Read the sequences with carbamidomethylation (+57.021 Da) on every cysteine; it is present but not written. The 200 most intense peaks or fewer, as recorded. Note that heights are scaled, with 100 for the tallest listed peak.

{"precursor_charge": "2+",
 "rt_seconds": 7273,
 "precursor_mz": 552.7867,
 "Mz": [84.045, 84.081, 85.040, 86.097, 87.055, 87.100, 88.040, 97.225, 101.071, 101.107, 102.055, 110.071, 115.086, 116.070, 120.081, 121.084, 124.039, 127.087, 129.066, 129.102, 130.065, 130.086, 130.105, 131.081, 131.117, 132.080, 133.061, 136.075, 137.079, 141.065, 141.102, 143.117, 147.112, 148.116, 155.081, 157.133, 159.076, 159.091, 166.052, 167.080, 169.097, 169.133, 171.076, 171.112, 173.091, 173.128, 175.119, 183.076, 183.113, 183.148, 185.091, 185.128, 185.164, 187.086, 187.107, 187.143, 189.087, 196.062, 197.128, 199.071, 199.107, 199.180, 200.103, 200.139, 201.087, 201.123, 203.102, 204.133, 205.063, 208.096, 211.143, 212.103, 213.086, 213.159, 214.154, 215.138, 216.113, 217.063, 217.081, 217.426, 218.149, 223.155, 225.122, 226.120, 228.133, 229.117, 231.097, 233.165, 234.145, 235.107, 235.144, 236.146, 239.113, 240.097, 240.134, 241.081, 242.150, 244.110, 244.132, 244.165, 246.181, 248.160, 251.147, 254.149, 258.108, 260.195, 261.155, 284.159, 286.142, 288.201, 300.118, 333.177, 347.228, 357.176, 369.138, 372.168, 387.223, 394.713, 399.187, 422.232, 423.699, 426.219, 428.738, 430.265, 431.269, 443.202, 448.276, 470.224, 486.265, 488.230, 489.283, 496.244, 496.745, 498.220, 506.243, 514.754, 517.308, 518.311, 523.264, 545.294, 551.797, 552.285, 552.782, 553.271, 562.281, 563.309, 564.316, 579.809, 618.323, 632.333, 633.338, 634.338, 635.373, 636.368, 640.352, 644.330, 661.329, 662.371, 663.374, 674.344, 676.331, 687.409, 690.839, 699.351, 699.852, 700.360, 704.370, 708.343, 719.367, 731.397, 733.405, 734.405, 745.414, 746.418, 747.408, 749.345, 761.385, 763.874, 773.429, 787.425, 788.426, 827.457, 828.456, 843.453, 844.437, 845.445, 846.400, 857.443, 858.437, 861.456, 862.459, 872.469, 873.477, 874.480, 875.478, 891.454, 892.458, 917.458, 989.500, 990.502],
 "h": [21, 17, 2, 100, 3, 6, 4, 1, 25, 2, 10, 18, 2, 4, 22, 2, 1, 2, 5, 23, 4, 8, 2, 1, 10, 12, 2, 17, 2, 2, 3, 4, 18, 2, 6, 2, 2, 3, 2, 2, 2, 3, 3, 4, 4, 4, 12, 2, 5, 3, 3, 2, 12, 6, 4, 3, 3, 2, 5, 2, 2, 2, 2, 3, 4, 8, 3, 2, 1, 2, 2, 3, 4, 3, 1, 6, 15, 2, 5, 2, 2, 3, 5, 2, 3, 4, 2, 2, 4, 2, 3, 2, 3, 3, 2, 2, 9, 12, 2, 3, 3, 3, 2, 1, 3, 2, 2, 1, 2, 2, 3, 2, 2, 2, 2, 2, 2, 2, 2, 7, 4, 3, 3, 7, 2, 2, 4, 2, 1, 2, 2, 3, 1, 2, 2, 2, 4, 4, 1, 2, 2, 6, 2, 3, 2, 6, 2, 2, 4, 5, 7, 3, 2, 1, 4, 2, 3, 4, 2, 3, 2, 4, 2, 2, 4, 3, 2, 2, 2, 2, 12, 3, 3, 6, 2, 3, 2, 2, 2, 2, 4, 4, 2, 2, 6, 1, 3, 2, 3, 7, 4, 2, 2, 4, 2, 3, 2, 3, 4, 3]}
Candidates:
#1 GWQAVDTTVK	0.99
Formula: C49H77N13O16; Error: -2.1 ppm; Intensity explained: 26%; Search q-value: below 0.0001; Observed mass: 1103.559 Da
Ions assigned: Q immonium (101.07), y(1)-H2O (129.10), Q-NH3 immonium (84.05), y(1) (147.11), K-NH3 immonium (84.08), a(2) (216.11), b(2) (244.11), y(7) (733.41), y(1)-NH3 (130.09), y(4)-H2O (430.27), y(8) (861.46), y(8)-H2O^2+ (422.23), y(5) (563.31), y(8)-NH3 (844.44), y(6) (662.37), D immonium (88.04), y(8) iso1 (862.46), y(4) (448.28), W immonium (159.09), y(7) iso1 (734.41), y(2) (246.18), y(8)-H2O (843.45), b(4) (443.20), y(3) (347.23), b(3) (372.17), K immonium (101.11), y(1)-H2O iso1 (130.11), y(5)-H2O (545.29), y(1) iso1 (148.12), y(5) iso1 (564.32), y(6) iso1 (663.37), y(4)-H2O iso1 (431.27), y(8)-NH3 iso1 (845.45)

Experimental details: The sample was sourced from Danio rerio. For digestion, trypsin was used. Measurements were performed with Q Exactive as the instrument.